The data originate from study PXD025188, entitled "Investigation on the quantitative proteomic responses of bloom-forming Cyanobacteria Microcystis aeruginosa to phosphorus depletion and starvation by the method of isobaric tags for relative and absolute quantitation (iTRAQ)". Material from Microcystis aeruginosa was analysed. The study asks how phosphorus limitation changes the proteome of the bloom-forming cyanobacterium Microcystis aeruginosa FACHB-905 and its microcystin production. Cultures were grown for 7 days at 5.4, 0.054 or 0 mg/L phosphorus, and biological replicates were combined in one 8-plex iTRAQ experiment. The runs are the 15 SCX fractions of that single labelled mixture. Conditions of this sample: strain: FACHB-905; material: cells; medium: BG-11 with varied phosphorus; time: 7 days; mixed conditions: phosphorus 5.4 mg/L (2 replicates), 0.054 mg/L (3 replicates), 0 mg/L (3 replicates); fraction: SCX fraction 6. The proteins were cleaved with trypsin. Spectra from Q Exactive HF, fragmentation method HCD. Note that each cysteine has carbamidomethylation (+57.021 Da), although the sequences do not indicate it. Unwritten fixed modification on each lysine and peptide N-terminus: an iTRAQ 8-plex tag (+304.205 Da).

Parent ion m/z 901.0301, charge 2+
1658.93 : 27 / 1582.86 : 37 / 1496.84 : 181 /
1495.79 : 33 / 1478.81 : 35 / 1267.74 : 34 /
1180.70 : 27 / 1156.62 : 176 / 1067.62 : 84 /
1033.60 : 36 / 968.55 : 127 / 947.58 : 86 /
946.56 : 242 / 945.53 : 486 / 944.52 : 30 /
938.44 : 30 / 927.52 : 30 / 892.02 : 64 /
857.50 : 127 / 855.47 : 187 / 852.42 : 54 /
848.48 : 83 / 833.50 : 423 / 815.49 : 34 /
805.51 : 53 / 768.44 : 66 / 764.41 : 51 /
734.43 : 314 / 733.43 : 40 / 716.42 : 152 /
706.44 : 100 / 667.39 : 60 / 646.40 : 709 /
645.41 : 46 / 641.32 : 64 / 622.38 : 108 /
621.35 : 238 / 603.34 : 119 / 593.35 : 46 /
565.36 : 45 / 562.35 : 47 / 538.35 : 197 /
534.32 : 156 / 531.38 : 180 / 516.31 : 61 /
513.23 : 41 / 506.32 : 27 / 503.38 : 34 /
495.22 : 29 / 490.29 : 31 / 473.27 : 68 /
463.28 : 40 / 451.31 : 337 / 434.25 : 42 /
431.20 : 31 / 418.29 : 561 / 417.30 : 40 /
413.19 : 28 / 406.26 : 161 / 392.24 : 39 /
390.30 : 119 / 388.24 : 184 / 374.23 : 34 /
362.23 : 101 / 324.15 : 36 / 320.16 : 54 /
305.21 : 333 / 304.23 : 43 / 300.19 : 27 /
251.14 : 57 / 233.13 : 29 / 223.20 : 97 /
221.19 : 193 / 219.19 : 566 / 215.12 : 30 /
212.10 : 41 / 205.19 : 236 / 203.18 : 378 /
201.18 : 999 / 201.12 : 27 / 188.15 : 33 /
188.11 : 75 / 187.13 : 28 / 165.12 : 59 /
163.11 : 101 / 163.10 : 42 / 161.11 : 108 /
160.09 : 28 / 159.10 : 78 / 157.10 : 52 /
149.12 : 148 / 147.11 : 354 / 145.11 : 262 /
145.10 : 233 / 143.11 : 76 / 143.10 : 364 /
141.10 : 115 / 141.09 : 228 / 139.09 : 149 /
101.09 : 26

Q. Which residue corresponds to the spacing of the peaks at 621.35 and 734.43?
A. Gap: 113.08 | Match: leucine or isoleucine (L/I) | Residue mass: 113.08

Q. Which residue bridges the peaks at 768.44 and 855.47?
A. That is a gap of 87.03, so it matches serine (S) (residue mass 87.03).

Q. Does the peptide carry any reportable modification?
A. Yes; deamidation on Q9.

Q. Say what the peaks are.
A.
451.31  y1 +K
538.35  y2 +S
667.39  y3 +Q[Deamidated]
768.44  y4 +T
855.47  y5 +S
968.55  y6 +I
1067.62  y7 +V
1180.70  y8 +L
1267.74  y9 +S
406.26  b1 +T
534.32  b2 +Q
621.35  b3 +S
734.43  b4 +L
833.50  b5 +V
1033.60  b7 +IS
516.31  b2-H2O
603.34  b3-H2O
716.42  b4-H2O
815.49  b5-H2O
506.32  a2
593.35  a3
706.44  a4
805.51  a5
892.02  p-H2O 2+
300.19  SLV internal
305.21  intact tag

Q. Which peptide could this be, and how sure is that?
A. TQSLVISTQ[Deamidated]SK, probability 0.99

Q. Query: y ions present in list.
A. y1, y2, y3, y4, y5, y6, y7, y8 and y9.

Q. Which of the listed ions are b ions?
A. b1, b2, b3, b4, b5 and b7.